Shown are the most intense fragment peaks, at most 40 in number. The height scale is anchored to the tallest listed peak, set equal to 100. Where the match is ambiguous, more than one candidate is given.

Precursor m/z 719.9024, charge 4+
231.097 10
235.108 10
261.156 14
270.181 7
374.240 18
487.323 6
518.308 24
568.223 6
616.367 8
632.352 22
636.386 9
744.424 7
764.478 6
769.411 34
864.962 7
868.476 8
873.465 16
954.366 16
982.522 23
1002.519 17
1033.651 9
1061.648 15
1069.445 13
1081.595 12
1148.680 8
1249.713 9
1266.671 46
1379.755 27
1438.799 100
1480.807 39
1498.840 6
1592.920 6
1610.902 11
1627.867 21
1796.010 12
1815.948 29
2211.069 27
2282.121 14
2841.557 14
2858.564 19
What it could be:
* TKLH(+57.02)VKPSISTFTLGQVNVHNPFVR (0.35)
* (+57.02)-TKLHVKPSISTFTLGQVNVHNPFVR (0.20)
* TK(+57.02)LHVKPSISTFTLGQVNVHNPFVR (0.15)
Precursor neutral mass: 2875.580 Da
Assigned peaks, assuming the first:
parent^2: 1438.80
y11: 1266.67
y13: 1480.81
y6: 769.41
y16: 1815.95
y12: 1379.76
y4: 518.31
y8: 982.52
y5: 632.35
y14: 1627.87
b9: 1061.65
b16: 1796.01
y9: 1081.60
b5: 636.39
a9: 1033.65
b10: 1148.68
y7: 868.48
b11-H2O^2: 616.37
y15^2: 864.96
b6: 764.48
b14-H2O: 1592.92

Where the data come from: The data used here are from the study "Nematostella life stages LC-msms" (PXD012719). In terms of species, the sample is from Nematostella vectensis. The enzyme used for digestion was trypsin. Run on Q Exactive. Peaks come from MaxQuant's processed lists, in which most multiply charged fragments are given as 1+.